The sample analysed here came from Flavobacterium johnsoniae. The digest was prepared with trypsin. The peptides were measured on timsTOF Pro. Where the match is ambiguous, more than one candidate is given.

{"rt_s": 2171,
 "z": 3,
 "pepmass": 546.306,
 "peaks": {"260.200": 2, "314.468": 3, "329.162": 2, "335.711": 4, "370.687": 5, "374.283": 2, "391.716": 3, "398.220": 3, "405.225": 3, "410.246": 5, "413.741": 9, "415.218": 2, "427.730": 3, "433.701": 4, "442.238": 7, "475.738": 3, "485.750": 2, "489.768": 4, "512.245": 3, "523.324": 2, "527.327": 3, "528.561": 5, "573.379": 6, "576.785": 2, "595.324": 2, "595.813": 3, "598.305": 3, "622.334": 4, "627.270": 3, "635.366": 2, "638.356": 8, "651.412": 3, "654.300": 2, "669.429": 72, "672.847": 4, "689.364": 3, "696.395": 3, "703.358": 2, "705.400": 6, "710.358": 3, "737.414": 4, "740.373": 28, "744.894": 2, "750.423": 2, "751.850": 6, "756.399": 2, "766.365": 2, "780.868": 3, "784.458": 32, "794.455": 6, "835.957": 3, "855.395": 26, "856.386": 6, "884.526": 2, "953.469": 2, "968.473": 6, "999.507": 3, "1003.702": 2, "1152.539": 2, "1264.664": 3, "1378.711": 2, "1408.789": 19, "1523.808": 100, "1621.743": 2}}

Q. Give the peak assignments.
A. 260.20 is y2 +LK, 669.43 is y6, 784.46 is y7 +D, 1408.79 is y13, 1523.81 is y14 +D, 442.24 is b4, 740.37 is b7 +PSN, 370.69 is b7++, 968.47 is b9 +ID, 689.36 is b13++, 696.40 is y13-NH3++, 475.74 is b9-H2O++, 523.32 is int(PAQLL)

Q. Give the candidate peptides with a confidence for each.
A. IDGRPSNIDPAQLLK (confident)

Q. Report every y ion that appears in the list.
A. y2, y6, y7, y13 and y14.

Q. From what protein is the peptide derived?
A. TonB-dependent receptor (BKM63_02635, A0A1J7CNN7), residues 175 to 189 (not unique: other genes encoding it, 1).